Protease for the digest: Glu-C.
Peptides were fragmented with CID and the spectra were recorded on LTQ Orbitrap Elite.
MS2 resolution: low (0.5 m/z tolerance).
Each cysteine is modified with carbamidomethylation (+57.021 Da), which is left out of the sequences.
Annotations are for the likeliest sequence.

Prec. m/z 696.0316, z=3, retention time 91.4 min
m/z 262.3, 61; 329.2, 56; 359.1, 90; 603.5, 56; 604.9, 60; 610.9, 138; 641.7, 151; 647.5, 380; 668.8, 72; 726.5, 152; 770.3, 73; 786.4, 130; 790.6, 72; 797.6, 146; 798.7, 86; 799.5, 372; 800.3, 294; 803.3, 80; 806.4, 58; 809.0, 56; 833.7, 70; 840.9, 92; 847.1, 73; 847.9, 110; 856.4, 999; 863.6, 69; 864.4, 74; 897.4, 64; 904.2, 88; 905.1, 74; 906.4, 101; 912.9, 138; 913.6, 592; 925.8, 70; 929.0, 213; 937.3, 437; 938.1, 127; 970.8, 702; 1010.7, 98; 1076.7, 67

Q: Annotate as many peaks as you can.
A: 262.3 = y2; 329.2 = b3; 359.1 = y3-NH3; 647.5 = b18+++; 668.8 = b13++; 790.6 = b15-H2O++; 799.5 = b15++; 847.1 = b16-H2O++; 856.4 = b16++; 897.4 = b9; 904.2 = b17-H2O++; 912.9 = b17++; 937.3 = y17++; 1010.7 = b10; 1076.7 = y9

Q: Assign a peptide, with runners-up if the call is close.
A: NVDIKAKGALPVEDFINNE - 99%

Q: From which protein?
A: NURS complex subunit pir2 (pir2, O94326), residues 443 to 461.